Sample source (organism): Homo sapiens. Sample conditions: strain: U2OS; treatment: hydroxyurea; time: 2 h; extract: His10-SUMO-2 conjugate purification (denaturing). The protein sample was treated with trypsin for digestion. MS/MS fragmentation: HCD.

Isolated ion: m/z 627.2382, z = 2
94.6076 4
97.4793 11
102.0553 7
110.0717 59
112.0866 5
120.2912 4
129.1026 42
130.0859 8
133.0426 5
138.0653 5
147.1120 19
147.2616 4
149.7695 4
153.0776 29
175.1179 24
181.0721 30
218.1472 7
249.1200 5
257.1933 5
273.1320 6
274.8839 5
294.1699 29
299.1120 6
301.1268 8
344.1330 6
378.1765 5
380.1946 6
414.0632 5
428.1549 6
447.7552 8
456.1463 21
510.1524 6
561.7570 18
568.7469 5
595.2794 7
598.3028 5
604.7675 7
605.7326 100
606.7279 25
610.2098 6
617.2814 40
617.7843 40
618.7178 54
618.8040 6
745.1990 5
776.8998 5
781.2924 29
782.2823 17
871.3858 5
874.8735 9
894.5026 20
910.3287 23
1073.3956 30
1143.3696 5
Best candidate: [Carbamyl]-HYEC[Carbamidomethyl]ENC[Carbamidomethyl]AK (almost certain)
Error: +1.4 ppm
Explained intensity: 42%
Source protein: Histone-lysine N-methyltransferase MECOM (MECOM, Q03112)
Peak annotations: E immonium (102.0553), H immonium (110.0717), y1-18 (129.1026), y1-17 (130.0859), C(cam) immonium (133.0426), y1 (147.1120), a1 (153.0776), b1 (181.0721), y2 (218.1472), b2 (344.1330), y3 (378.1765), b7-17^2 (510.1524), precursor-17^2 (618.7178), y6 (781.2924), y7 (910.3287), y8 (1073.3956)